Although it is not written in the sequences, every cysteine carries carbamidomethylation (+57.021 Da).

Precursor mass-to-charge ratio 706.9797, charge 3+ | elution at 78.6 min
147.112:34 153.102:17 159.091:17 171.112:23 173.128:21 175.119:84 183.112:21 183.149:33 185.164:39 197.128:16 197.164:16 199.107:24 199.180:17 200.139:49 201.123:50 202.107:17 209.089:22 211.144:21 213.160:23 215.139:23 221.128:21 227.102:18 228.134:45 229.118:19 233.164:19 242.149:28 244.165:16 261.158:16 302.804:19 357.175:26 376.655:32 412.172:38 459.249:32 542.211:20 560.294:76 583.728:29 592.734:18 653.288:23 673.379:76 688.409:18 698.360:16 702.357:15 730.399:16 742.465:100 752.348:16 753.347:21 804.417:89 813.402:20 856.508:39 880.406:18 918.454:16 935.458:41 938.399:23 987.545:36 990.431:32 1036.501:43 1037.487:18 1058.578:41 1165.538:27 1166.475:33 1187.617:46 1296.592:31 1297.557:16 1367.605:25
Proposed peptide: (ac)-PSQMEHAMETMMLTFHR (prob. 99%)
Intensity explained: 44%; Bonds covered: 12 of 16; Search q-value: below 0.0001; From protein: Protein S100-A10 (S100a10, P08207); Residues: 2-18; Taxon: Mus musculus
Fragment assignments: 804.417 y6, 175.119 y1, 673.379 y5, 560.294 y4, 1036.501 y8, 935.458 y7, 412.172 b7 2+, 1166.475 b10-H2O, 459.249 y3, 990.431 y16 2+, 376.655 b6 2+, 1296.592 y10, 583.728 b10-H2O 2+, 1165.538 y9, 1367.605 y11, 199.107 a2, 938.399 y15-NH3 2+, 215.139 internal-LT, 209.089 b2-H2O, 542.211 b9 2+, 592.734 b10 2+, 227.102 b2, 197.128 internal-LT-H2O

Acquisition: The biological material was derived from Mus musculus. Conditions of this sample: strain: C57BL/6; material: jejunum enterocytes. Proteolysis was carried out with trypsin. Acquired with HCD fragmentation.